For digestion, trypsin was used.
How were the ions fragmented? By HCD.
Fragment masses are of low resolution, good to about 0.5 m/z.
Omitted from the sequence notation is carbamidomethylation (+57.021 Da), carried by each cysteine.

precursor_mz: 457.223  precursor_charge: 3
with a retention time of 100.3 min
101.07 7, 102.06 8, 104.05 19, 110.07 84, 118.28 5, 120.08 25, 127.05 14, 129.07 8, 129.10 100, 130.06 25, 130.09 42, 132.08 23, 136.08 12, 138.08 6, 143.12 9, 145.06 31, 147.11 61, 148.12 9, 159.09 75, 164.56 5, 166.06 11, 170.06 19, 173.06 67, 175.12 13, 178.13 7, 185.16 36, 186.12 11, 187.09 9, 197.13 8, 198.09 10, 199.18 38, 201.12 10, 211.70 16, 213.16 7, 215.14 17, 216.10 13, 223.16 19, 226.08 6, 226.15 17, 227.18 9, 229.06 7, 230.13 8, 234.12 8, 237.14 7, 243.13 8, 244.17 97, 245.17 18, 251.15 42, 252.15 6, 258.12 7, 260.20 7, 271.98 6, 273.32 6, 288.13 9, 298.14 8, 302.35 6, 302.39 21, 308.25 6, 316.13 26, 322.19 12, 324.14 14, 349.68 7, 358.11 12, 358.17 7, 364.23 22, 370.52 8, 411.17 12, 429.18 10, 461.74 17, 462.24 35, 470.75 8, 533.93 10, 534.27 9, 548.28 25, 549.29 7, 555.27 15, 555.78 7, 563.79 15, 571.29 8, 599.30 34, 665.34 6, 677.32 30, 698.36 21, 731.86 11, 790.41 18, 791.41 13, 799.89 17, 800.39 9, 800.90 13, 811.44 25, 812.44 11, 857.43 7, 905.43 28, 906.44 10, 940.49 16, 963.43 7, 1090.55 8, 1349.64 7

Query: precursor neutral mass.
Using (m/z − 1.00728) × 3, the mass is 1368.647 Da.

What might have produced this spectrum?
EAAGTERPAGWPGA - 99%

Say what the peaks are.
102.06 [a1], 129.10 [y2-H2O], 147.11 [y2], 159.09 [W immonium], 173.06 [a2], 201.12 [b2], 226.15 [y3-H2O], 244.17 [y3], 271.98 [b3], 358.11 [b7^2+], 461.74 [b10-H2O^2+ or y9-H2O^2+], 470.75 [y9^2+ or b10^2+], 563.79 [b11^2+], 811.44 [y8], 940.49 [y9 or b10]

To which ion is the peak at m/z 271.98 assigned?
Ion: b3. m/z: 271.98. Corresponds to the first 3 residues (EAA), charge 1+.

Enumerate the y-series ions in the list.
y2, y3 and y8.

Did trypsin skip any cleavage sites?
No missed cleavages.

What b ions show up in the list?
b2, b3, b7 and b11.